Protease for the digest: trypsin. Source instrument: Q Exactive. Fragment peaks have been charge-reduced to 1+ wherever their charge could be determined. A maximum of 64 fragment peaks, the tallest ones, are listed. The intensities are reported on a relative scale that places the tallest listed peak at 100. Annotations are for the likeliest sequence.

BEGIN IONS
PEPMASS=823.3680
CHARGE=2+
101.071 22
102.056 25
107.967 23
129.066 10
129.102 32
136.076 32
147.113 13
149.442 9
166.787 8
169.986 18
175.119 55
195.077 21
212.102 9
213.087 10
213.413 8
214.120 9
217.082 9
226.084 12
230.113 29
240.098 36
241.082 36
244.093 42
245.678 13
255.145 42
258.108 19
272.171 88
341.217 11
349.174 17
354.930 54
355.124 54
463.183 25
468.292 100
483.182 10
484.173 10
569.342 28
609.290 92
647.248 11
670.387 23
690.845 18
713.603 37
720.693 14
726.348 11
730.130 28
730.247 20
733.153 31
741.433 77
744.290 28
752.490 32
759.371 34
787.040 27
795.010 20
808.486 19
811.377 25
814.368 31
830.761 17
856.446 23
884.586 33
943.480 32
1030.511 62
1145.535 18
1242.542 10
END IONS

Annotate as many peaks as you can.
y1 +R 175.12; y2 +P 272.17; y4 +PV 468.29; y5 +T 569.34; y6 +T 670.39; y7 +A 741.43; y8 +D 856.45; y9 +S 943.48; y10 +S 1030.51; y11 +D 1145.54; b2 +QE 258.11; y2-NH3 255.15; b2-H2O 240.10; b2-NH3 241.08; b3-NH3 355.12; b4-H2O 483.18; b4-NH3 484.17; a1 101.07; a2 230.11; parent-H2O²⁺ 814.37; int. EN-H2O 226.08; int. EN 244.09; imm E 102.06

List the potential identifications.
QENEDSSDATTPVPR (very strong)

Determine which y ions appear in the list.
y1, y2, y4, y5, y6, y7, y8, y9, y10 and y11.

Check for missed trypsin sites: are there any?
No site was missed.

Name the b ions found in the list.
b2.

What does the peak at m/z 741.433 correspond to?
m/z 741.433 is assigned as y7, that is, the last 7 residues (ATTPVPR), charge 1+.